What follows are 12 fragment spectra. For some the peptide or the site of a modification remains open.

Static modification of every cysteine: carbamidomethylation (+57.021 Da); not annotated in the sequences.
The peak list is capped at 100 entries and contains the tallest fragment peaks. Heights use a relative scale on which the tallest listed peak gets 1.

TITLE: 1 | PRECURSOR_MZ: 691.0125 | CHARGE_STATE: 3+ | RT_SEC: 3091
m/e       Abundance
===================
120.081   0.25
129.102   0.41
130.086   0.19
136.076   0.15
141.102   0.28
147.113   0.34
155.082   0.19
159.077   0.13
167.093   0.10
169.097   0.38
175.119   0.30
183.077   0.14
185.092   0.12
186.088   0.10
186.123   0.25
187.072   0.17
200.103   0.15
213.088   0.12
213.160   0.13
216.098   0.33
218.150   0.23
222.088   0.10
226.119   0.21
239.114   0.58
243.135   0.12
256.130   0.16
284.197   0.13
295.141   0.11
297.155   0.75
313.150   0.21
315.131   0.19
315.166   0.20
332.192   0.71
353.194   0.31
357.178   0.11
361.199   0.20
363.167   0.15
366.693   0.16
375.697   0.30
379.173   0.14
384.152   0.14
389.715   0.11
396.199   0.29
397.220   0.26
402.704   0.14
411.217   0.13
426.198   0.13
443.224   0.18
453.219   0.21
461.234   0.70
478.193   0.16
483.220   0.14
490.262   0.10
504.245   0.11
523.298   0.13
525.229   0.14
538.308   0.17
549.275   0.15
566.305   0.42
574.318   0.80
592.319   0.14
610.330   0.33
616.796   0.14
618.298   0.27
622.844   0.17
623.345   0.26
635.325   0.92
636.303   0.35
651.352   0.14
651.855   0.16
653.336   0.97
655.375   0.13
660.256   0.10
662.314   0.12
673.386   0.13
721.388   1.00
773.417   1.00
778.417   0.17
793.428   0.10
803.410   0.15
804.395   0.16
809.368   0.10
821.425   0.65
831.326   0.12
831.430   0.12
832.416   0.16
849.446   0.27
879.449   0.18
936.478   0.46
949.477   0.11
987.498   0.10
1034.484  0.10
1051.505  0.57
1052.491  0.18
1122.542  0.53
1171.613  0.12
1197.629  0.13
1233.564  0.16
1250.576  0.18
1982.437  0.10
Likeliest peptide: THR[+0.9840]GLSPAQADSQFLENAK (firm)
Matched intensity: 69% | From protein: Band 4.1-like protein 2 (EPB41L2, O43491) | Organism: Homo sapiens
What each peak is: y6 at 721.388, b6 at 653.336, b6-H2O at 635.325, y5 at 574.318, int(PAQ) at 297.155, y3 at 332.192, y4 at 461.234, b8 at 821.425, b2 at 239.114, y9 at 1051.505, y10 at 1122.542, y8 at 936.478, b5 at 566.305, y1-H2O at 129.102, int(PA) at 169.097, b6-NH3 at 636.303, y1 at 147.113, int(SQ) at 216.098, b7++ at 375.697, b3 at 396.199, int(PA-CO) at 141.102, y7 at 849.446, immonium F at 120.081, y2 at 218.150, b4 at 453.219, y3-NH3 at 315.166, y6++ at 361.199, y1-NH3 at 130.086, int(QAD) at 315.131, y4-H2O at 443.224, a5 at 538.308, int(AD) at 187.072, y11-NH3 at 1233.564, int(DSQF) at 478.193, int(SPA) at 256.130, b7-H2O++ at 366.693, b8-NH3 at 804.395, y7-NH3 at 832.416, int(AQ) at 200.103, b8-H2O at 803.410, b5-NH3 at 549.275, int(SQF) at 363.167, b8-NH3++ at 402.704, b3-NH3 at 379.173, int(PAQAD) at 483.220, y11-H2O++ at 616.796, int(AD-CO) at 159.077, b8++ at 411.217, int(SP) at 185.092, int(LE) at 243.135, y7-H2O at 831.430, int(LEN) at 357.178, b9 at 949.477, int(FLEN) at 504.245, y9-NH3 at 1034.484, a8 at 793.428, int(NA) at 186.088

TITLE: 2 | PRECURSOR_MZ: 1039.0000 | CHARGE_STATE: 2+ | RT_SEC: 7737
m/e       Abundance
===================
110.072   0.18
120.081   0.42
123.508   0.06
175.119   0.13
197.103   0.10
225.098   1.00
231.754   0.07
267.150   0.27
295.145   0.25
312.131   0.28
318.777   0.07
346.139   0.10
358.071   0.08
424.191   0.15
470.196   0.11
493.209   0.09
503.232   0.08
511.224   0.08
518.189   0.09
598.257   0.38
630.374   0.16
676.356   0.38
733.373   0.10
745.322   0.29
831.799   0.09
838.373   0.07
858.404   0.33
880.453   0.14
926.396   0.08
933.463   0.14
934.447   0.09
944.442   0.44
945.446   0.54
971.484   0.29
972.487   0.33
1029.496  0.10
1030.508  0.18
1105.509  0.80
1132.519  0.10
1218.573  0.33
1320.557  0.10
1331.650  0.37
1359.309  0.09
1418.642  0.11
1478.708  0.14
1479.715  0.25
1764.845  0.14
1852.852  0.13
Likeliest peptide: SHSSAQFLIGDQEPWAFR via the M+1 peak (good)
Matched intensity: 62% | From protein: Protein O-GlcNAcase (OGA, O60502) | Organism: Homo sapiens
What each peak is: b2 at 225.098, y9 at 1105.509, immonium F at 120.081, y5 at 676.356, b6 at 598.257, y11 at 1331.650, b8 at 858.404, y10 at 1218.573, b9 isotope at 972.487, b7 at 745.322, b9 at 971.484, b3 at 312.131, b14-H2O at 1479.715, immonium H at 110.072, y15 at 1764.845, y7 at 933.463, y1 at 175.119, b5 at 470.196, precursor-H2O++ at 1029.496, a2 at 197.103

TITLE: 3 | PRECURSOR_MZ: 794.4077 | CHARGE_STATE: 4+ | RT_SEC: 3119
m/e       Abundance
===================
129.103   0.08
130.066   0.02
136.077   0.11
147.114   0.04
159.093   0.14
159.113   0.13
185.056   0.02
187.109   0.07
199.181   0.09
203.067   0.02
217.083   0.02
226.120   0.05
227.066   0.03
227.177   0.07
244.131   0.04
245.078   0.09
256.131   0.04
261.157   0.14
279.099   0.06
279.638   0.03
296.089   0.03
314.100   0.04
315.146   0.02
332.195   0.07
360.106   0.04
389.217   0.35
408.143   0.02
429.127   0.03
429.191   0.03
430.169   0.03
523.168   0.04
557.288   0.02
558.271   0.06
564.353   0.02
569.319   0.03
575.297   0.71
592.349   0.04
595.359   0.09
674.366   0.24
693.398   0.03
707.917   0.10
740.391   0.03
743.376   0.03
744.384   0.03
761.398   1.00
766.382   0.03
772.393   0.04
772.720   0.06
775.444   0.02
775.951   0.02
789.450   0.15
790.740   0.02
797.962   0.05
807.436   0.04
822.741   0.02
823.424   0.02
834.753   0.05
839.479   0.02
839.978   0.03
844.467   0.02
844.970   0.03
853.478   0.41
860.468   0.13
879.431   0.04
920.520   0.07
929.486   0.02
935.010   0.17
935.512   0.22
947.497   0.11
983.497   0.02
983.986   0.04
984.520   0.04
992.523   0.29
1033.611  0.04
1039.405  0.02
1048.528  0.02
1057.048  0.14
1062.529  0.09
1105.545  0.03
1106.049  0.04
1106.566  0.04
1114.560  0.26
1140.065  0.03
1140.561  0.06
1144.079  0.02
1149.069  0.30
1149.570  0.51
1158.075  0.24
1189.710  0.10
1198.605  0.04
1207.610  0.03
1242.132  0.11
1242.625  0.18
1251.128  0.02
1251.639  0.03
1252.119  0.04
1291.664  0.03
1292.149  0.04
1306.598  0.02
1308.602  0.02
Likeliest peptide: LLLN[+0.9840]HTNILRPQYQYDEDSVSVWGANK (firm)
Matched intensity: 88% | From protein: NADP-dependent oxidoreductase domain-containing protein 1 (NOXRED1, Q6NXP6) | Organism: Homo sapiens
What each peak is: y7 at 761.398, y5 at 575.297, b19-NH3++ at 1149.570, b14++ at 853.478, y4 at 389.217, b19-H2O++ at 1149.069, b16++ at 992.523, b18++ at 1114.560, y6 at 674.366, b19++ at 1158.075, b15++ isotope at 935.512, b21-H2O++ isotope at 1242.625, b15++ at 935.010, b13++ at 789.450, y2 at 261.157, b17++ at 1057.048, immonium W at 159.093, y8 at 860.468, int(SV-CO) at 159.113, immonium Y at 136.077, y9 at 947.497, b21-H2O++ at 1242.132, b10 at 1189.710, b12++ at 707.917, int(DE) at 245.078, a2 at 199.181, y10 at 1062.529, b10++ at 595.359, y1-H2O at 129.103, b2 at 227.177, b8 at 920.520, int(SV) at 187.109, y3 at 332.195, y5-NH3 at 558.271, int(YD) at 279.099, int(PQ) at 226.120, int(DED) at 360.106, b9 at 1033.611, b20-H2O++ at 1198.605, b18-NH3++ at 1106.049, b5 at 592.349, int(YDED) at 523.168, b19+++ at 772.393, y1 at 147.114, y2-NH3 at 244.131, b7 at 807.436, b6 at 693.398, b21++ isotope at 1251.639, b22-H2O++ at 1291.664, int(DE-H2O) at 227.066, b18+++ at 743.376, b20++ at 1207.610, int(WGAN) at 429.191, b14+++ at 569.319, b14-NH3++ at 844.970, y5-NH3++ at 279.638, b18-H2O++ at 1105.545, int(YDE) at 408.143, b17-NH3++ at 1048.528, int(WGA) at 315.146, int(DE-CO) at 217.083, int(DS-H2O) at 185.056, a5 at 564.353, y12 at 1306.598, int(DS) at 203.067, b14-H2O++ at 844.467, y9-H2O at 929.486, b21++ at 1251.128

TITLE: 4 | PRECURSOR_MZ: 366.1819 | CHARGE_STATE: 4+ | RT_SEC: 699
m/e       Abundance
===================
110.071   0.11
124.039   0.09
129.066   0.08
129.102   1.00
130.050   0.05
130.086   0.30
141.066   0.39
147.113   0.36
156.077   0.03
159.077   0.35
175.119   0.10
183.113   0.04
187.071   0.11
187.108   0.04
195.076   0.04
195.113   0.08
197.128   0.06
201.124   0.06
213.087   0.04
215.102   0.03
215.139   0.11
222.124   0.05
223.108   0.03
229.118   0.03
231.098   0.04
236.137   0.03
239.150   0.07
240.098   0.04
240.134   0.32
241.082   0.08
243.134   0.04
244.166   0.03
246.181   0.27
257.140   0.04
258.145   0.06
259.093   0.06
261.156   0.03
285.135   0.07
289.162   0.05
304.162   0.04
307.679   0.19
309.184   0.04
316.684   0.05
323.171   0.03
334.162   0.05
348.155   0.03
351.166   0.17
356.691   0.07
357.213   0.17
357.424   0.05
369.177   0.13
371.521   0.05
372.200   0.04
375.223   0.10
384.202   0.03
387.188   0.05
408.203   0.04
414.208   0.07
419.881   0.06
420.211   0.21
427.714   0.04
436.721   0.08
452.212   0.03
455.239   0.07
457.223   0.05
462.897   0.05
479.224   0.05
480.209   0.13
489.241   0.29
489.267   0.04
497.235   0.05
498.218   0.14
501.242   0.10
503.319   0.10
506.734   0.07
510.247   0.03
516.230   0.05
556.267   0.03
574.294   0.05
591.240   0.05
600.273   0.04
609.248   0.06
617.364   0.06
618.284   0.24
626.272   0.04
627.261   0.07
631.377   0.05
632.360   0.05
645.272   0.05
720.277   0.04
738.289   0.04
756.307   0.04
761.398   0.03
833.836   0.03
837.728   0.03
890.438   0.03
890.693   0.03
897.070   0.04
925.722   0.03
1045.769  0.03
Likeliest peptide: GEQKEEEEKEVK (firm)
Matched intensity: 40% | From protein: Neurofilament medium polypeptide (NEFM, P07197) | Organism: Homo sapiens
What each peak is: y1-H2O at 129.102, y1 at 147.113, a2 at 159.077, y1-NH3 at 130.086, y2 at 246.181, y5-H2O++ at 307.679, y3-H2O at 357.213, int(KEE-H2O) at 369.177, b2 at 187.071, y8-H2O++ at 501.242, y3 at 375.223, y4 at 503.319, y7-H2O++ at 436.721, y5++ at 316.684, int(KEE) at 387.188, int(KEEE) at 516.230, y9++ at 574.294, y5 at 632.360, y6-H2O++ at 372.200, y6 at 761.398, y7 at 890.438, y8++ at 510.247

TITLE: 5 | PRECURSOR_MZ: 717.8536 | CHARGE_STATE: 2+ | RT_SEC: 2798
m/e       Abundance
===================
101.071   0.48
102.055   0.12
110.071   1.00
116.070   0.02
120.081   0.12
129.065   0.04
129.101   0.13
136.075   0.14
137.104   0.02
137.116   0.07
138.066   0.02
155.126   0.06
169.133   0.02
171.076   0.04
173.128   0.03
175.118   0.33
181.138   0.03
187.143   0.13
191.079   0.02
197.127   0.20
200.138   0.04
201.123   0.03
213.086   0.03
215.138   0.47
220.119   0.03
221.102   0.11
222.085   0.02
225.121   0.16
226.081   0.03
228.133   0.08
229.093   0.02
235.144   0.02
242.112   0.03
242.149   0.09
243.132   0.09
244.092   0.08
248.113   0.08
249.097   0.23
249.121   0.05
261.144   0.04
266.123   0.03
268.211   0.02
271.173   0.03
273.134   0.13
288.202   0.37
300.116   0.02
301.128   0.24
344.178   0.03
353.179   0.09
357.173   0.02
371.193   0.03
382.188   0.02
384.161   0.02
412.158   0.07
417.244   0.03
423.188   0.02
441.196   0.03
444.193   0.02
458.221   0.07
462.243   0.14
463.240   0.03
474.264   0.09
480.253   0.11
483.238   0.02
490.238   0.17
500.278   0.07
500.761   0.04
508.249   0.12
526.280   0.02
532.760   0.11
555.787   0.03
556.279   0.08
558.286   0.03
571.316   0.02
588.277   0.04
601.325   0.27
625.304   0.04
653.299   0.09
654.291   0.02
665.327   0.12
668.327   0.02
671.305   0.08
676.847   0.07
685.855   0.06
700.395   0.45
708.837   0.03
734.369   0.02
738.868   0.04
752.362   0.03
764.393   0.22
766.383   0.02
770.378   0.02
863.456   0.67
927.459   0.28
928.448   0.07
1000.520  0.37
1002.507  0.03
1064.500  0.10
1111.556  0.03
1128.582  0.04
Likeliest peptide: ELQHYVTM[+15.9949]ELR (firm)
Matched intensity: 70% | From protein: Serine/threonine-protein kinase mTOR (MTOR, P42345) | Organism: Homo sapiens
What each peak is: immonium H at 110.071, y7-CH4SO at 863.456, immonium Q at 101.071, a2 at 215.138, y6-CH4SO at 700.395, y2 at 288.202, y8-CH4SO at 1000.520, y1 at 175.118, y7 at 927.459, y5-CH4SO at 601.325, int(HY) at 301.128, y6 at 764.393, b4-H2O at 490.238, b2-H2O at 225.121, immonium Y at 136.075, int(HY-CO) at 273.134, a1 at 102.055, b4 at 508.249, y5 at 665.327, y8++ at 532.760, a4 at 480.253, b2 at 243.132, b3-H2O at 353.179, b5-H2O at 653.299, int(LQ) at 242.149, b5 at 671.305, y4-CH4SO at 500.278, precursor-CH4SO++ at 685.855, y9-NH3++ at 588.277, y8-CH4SO++ at 500.761, y9-CH4SO at 1128.582, int(VT) at 201.123, y3 at 417.244, int(QH) at 266.123, int(VT-CO) at 173.128, b3 at 371.193, y2-NH3 at 271.173, b6-H2O at 752.362, b6 at 770.378, b5-NH3 at 654.291

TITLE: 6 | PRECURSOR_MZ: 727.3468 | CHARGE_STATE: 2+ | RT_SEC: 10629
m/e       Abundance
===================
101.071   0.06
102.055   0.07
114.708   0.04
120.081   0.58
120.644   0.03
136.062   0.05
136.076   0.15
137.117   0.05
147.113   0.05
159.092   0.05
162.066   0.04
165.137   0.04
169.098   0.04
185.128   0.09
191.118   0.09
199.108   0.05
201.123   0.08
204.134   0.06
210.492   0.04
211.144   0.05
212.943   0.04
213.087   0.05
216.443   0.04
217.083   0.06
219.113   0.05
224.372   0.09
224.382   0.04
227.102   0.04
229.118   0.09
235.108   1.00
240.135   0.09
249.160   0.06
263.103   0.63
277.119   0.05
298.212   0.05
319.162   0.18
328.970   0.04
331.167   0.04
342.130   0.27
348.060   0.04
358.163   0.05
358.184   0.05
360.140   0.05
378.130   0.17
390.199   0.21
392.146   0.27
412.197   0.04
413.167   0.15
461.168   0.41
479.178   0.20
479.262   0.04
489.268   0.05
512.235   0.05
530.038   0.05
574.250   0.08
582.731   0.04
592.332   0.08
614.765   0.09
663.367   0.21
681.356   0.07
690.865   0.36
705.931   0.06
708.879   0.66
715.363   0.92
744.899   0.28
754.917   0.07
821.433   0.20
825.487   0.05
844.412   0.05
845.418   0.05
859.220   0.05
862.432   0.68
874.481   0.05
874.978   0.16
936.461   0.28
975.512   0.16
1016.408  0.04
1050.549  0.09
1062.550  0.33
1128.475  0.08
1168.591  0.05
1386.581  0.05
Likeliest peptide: DFESLFPEVAN[+0.9840]GK (firm)
Matched intensity: 54% | From protein: Cobalamin trafficking protein CblD (MMADHC, Q9H3L0) | Organism: Homo sapiens
What each peak is: a2 at 235.108, y7 at 715.363, y8 at 862.432, b2 at 263.103, immonium F at 120.081, b4-H2O at 461.168, y10 at 1062.550, b3 at 392.146, y4 at 390.199, b4 at 479.178, y3 at 319.162, y9 at 975.512, int(EV) at 229.118, b5-H2O at 574.250, int(SL) at 201.123, immonium E at 102.055, y2 at 204.134, int(ES) at 217.083, int(PEVAN[+0.9840]) at 512.235, int(FE) at 277.119, y5 at 489.268, int(PE-CO) at 199.108, y1 at 147.113, y7++ at 358.184, int(PE) at 227.102

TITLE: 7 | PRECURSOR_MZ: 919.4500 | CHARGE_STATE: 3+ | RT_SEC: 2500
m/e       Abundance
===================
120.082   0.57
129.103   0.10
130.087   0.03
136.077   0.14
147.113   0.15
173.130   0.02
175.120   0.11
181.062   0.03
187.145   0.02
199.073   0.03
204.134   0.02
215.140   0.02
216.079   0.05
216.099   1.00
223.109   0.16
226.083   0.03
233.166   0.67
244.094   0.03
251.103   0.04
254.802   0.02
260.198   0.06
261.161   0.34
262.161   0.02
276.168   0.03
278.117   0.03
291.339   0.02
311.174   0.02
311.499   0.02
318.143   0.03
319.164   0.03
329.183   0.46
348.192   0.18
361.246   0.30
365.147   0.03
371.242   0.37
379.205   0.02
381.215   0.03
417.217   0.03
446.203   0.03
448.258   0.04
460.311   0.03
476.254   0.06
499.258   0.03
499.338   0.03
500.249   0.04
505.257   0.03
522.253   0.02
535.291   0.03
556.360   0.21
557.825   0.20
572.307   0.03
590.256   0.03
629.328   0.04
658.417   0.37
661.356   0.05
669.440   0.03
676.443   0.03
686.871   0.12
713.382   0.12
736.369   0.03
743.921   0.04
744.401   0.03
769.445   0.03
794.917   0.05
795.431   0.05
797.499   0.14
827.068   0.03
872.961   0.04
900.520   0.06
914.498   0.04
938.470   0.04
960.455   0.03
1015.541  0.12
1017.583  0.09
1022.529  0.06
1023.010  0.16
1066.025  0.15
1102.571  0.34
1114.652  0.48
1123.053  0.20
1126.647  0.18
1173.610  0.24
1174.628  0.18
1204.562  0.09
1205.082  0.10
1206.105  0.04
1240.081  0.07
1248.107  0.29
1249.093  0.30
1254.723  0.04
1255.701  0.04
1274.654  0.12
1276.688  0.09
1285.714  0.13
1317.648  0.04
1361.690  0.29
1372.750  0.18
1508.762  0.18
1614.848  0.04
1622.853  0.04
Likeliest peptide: FLSYN[+0.9840]SGNEEELSGNPGYQLGKPVR (tentative); alternatively FLSYNSGNEEELSGNPGYQLGKPVR via the M+1 peak (tentative); alternatively FLSYNSGN[+0.9840]EEELSGNPGYQLGKPVR (speculative)
From protein: Tectonic-2 (TCTN2, Q96GX1) | Organism: Homo sapiens
What each peak is (top candidate): a2 at 233.166, immonium F at 120.082, y10 at 1114.652, y3 at 371.242, b2 at 261.161, y5 at 556.360, y10++ at 557.825, y13 at 1372.750, b3 at 348.192, y20++ at 1066.025, y7 at 797.499, immonium Y at 136.077, y12 at 1285.714, y13++ at 686.871, y1 at 175.120, y22++ at 1205.082, y9 at 1017.583, y23-NH3++ at 1240.081, y19++ at 1022.529, y15 at 1614.848, y6 at 669.440, int(PGYQ) at 446.203, y4 at 499.338

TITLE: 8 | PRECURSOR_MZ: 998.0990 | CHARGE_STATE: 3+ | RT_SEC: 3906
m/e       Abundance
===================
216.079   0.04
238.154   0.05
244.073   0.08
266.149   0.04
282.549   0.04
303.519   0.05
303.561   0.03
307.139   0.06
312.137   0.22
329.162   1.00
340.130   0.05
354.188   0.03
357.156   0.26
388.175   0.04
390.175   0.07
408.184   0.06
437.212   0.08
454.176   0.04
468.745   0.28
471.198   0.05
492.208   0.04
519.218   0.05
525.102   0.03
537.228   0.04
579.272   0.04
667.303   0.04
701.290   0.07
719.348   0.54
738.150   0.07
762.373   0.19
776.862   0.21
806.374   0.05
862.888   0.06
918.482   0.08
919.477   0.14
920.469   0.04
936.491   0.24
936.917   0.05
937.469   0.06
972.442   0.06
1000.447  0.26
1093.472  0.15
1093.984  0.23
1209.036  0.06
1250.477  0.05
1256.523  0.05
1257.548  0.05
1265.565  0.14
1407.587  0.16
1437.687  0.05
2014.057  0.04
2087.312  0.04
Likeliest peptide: [+42.0106]-M[+15.9949]CINTEWGAFGDDGSLEDIRTEFDR (good)
Matched intensity: 38% | From protein: Hexokinase-1 (HK1, P19367) | Organism: Homo sapiens
What each peak is: y12++ at 719.348, y7++ at 468.745, y18++ at 1000.447, y7 at 936.491, y13++ at 776.862, y19++ at 1093.472, y22++ at 1265.565, y7-H2O at 918.482, y3 at 437.212, y15++ at 862.888, y12 at 1437.687, y6-NH3 at 806.374, b10-H2O at 1250.477, y5 at 667.303

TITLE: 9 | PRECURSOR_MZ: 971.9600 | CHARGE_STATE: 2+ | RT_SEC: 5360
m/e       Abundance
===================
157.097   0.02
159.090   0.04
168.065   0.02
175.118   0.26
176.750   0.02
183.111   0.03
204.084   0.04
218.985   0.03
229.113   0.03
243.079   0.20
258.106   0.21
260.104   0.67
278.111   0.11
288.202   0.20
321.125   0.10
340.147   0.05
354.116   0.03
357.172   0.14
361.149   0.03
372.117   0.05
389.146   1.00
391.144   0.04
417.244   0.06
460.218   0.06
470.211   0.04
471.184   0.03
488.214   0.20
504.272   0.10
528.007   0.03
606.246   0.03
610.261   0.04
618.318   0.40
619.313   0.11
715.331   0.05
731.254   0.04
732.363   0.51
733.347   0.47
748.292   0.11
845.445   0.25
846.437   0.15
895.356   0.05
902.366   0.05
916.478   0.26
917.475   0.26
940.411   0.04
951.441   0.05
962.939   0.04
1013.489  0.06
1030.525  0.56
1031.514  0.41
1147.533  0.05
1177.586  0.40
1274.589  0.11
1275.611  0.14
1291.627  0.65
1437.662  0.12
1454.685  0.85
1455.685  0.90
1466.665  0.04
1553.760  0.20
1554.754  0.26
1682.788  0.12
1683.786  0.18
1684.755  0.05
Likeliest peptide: MQEVYNFNAINNSEIR via the M+1 peak (good)
Matched intensity: 82% | From protein: Leukotriene A-4 hydrolase (LTA4H, P09960) | Organism: Homo sapiens
What each peak is: b3 at 389.146, y12 isotope at 1455.685, y12 at 1454.685, b2 at 260.104, y11 at 1291.627, y9 at 1030.525, y6 at 732.363, y10 at 1177.586, y5 at 618.318, y8 isotope at 917.475, y8 at 916.478, y13 isotope at 1554.754, y1 at 175.118, y7 at 845.445, int(QE) at 258.106, y13 at 1553.760, b4 at 488.214, y2 at 288.202, b2-NH3 at 243.079, y14 isotope at 1683.786, int(QEV) at 357.172, y12-NH3 at 1437.662, y14 at 1682.788, int(YN) at 278.111, b6-NH3 at 748.292, y11-NH3 at 1274.589, y4 at 504.272, y9-NH3 at 1013.489, a4 at 460.218, y3 at 417.244, b3-NH3 at 372.117, y6-NH3 at 715.331, b7-NH3 at 895.356, precursor-NH3++ at 962.939, b4-NH3 at 471.184, a3 at 361.149

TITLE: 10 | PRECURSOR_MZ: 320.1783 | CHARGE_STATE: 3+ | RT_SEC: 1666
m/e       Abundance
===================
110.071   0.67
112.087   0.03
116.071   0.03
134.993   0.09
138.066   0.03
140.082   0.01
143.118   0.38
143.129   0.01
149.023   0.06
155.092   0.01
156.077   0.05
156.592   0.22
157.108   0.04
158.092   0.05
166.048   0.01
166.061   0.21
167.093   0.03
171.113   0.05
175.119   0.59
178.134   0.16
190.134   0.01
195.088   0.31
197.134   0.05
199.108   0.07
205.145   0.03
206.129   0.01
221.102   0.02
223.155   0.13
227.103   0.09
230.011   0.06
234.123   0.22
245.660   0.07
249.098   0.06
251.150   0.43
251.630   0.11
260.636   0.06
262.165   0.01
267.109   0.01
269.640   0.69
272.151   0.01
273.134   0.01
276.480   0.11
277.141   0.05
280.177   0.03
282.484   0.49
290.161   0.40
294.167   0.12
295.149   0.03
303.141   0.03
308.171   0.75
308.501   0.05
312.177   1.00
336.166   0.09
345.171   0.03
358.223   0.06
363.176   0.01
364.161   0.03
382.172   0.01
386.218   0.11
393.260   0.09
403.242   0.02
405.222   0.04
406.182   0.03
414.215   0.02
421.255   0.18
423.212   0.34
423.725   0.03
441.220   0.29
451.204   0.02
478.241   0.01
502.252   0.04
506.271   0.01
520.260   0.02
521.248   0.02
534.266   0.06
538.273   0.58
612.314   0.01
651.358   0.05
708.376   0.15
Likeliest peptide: LHGLPEHR (firm)
Matched intensity: 80% | From protein: Protein sprouty homolog 2 (SPRY2, O43597) | Organism: Homo sapiens
What each peak is: y2 at 312.177, b3 at 308.171, y4++ at 269.640, immonium H at 110.071, y1 at 175.119, y4 at 538.273, y7+++ at 282.484, b2 at 251.150, b3-H2O at 290.161, int(GL-CO) at 143.118, y3-H2O at 423.212, int(HG) at 195.088, y3 at 441.220, y2++ at 156.592, b4 at 421.255, y6 at 708.376, a2 at 223.155, y2-H2O at 294.167, a4 at 393.260, int(PE) at 227.103, int(PE-CO) at 199.108, int(EH-H2O) at 249.098, y4-H2O++ at 260.636, int(GL) at 171.113, y1-NH3 at 158.092, y5 at 651.358, int(HGLP) at 405.222, y1-H2O at 157.108, immonium R-NH3 at 112.087, a3 at 280.177, int(PEH) at 364.161, int(HG-CO) at 167.093, y2-NH3 at 295.149, y7-H2O++ at 414.215, y4-NH3 at 521.248, y4-H2O at 520.260, b4-H2O at 403.242, int(EH) at 267.109

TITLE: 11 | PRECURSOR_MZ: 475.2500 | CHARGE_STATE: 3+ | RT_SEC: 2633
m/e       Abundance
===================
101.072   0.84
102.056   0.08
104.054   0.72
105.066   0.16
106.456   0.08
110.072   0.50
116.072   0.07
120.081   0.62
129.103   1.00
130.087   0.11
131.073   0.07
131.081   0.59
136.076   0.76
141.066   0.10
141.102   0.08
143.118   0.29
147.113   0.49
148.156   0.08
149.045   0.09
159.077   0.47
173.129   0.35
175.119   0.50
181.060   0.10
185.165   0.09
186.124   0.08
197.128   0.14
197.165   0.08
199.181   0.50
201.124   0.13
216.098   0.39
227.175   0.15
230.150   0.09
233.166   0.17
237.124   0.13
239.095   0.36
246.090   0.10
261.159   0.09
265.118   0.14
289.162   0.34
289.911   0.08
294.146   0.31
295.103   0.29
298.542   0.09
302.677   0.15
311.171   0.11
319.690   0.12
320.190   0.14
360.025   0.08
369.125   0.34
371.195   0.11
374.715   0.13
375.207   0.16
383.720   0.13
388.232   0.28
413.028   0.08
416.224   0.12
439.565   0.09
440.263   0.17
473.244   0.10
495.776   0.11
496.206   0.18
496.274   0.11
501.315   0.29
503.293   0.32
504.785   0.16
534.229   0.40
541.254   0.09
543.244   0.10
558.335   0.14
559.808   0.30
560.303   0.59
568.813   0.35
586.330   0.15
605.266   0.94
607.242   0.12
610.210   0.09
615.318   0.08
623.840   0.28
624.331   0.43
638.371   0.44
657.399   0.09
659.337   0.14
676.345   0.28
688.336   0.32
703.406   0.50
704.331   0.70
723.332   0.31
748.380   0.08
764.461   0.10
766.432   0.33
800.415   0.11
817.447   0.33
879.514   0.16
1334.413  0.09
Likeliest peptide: ASQ[+0.9840]QEIQHIVNR (tentative); alternatively ASQQEIQHIVNR via the M+1 peak (speculative)
Either deamidation, or the instrument picked a heavier isotope.
From protein: CCR4-NOT transcription complex subunit 1 (CNOT1, A5YKK6) | Organism: Homo sapiens
What each peak is (top candidate): immonium Q at 101.072, y9-NH3++ at 560.303, a2 at 131.081, immonium H at 110.072, y1 at 175.119, b2 at 159.077, y5 at 638.371, y10-H2O++ at 624.331, y9++ at 568.813, y2 at 289.162, y6 at 766.432, y9-H2O++ at 559.808, y4 at 501.315, y3 at 388.232, y7++ at 440.263, y7 at 879.514, y8++ at 504.785, y6-NH3++ at 375.207, y6++ at 383.720, y5++ at 319.690, y8-NH3++ at 496.274, y8-H2O++ at 495.776, int(QEI) at 371.195, b2-H2O at 141.066, immonium E at 102.056

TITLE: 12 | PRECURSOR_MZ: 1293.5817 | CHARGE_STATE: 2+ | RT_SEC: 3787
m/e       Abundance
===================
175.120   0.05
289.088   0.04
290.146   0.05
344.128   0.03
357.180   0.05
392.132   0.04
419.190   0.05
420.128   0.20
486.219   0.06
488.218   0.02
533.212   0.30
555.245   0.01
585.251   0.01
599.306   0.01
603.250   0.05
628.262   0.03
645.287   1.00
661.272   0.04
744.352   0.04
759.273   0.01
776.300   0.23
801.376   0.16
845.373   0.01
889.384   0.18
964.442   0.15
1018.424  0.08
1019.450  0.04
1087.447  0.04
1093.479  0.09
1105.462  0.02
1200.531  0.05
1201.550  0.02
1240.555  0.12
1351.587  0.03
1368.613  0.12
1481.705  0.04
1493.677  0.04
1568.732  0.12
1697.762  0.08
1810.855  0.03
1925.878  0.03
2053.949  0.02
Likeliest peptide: [+42.0106]-MDMLQDLESLQFEYGVPEEDR (firm)
Matched intensity: 95% | From protein: NADP-dependent oxidoreductase domain-containing protein 1 (NOXRED1, Q6NXP6) | Organism: Homo sapiens
What each peak is: y5 at 645.287, b4 at 533.212, b6 at 776.300, b3 at 420.128, b7 at 889.384, y7 at 801.376, y8 at 964.442, y10 at 1240.555, y13 at 1568.732, y11 at 1368.613, y9 at 1093.479, b8 at 1018.424, y14 at 1697.762, int(QDLE) at 486.219, b10-H2O at 1200.531, y3 at 419.190, y2 at 290.146, y1 at 175.120, int(LQD) at 357.180, y6 at 744.352, b5 at 661.272, b2 at 289.088, y12 at 1481.705, b9-H2O at 1087.447, a3 at 392.132, b12 at 1493.677, y5-NH3 at 628.262, y11-NH3 at 1351.587, y16 at 1925.878, y15 at 1810.855, b9 at 1105.462, int(DMLQ) at 488.218, y17 at 2053.949, b6-NH3 at 759.273

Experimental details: Organism of origin: Homo sapiens. The protease used was trypsin. For these spectra the fragmentation method was HCD.